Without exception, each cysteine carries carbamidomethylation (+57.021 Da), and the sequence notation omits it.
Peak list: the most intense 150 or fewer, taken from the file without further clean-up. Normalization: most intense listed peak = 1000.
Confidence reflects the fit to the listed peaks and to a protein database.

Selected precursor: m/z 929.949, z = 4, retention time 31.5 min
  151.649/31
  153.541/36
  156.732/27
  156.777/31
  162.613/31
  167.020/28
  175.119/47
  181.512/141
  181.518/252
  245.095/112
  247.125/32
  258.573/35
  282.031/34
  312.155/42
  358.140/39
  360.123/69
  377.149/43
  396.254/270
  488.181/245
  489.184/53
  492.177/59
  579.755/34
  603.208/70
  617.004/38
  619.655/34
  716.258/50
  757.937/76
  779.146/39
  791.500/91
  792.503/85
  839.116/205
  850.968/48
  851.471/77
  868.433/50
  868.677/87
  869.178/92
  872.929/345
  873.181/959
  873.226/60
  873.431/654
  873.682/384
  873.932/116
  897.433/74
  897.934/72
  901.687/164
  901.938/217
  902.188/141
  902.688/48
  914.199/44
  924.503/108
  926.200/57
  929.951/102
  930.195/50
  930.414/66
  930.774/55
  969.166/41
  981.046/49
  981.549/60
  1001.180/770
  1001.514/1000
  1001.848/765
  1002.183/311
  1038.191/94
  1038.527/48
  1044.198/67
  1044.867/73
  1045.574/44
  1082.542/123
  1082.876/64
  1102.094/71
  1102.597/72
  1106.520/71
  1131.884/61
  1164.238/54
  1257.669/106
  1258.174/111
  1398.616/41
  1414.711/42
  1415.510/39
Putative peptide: (ac)-ADPM(ox)DQPSTSDPVDNQIFGEQGGLRPDHPLLRR
How sure: high
PTMs: acetylation on the N-terminus and oxidation on M4 | Calculated monoisotopic mass: 3715.7649 Da | Share of listed intensity explained: 71% | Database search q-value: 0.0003
Labelled peaks: 1001.514 -> y27 3+ isotope, 873.181 -> y31 4+ isotope, 1001.180 -> y27 3+, 1001.848 -> y27 3+ 2nd isotope, 873.431 -> y31 4+ 2nd isotope, 873.682 -> y31 4+ 3rd isotope, 872.929 -> y31 4+, 1002.183 -> y27 3+ 3rd isotope, 396.254 -> y6 2+, 488.181 -> PM(ox)DQ internal, 901.938 -> y32 4+ isotope, 901.687 -> y32 4+, 902.188 -> y32 4+ 2nd isotope, 1258.174 -> y22 2+ isotope, 924.503 -> y16 2+, 1257.669 -> y22 2+, 929.951 -> parent 4+, 791.500 -> y6, 792.503 -> y6 isotope, 851.471 -> y15 2+ isotope, 757.937 -> y13 2+, 1102.597 -> y19 2+ isotope, 1102.094 -> y19 2+, 360.123 -> DPM(ox) internal, 981.549 -> y17 2+ isotope, 489.184 -> PM(ox)DQ internal isotope, 930.195 -> parent 4+ isotope, 716.258 -> b6, 981.046 -> y17 2+, 850.968 -> y15 2+, 175.119 -> y1, 312.155 -> DPV internal

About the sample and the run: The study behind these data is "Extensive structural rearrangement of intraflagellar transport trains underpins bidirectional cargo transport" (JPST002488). Sample source (organism): Chlamydomonas reinhardtii. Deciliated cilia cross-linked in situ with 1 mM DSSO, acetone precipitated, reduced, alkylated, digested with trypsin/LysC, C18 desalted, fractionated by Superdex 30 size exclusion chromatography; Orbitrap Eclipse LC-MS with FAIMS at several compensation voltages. Enzymatic digestion was performed using trypsin. Instrument used: Orbitrap Eclipse.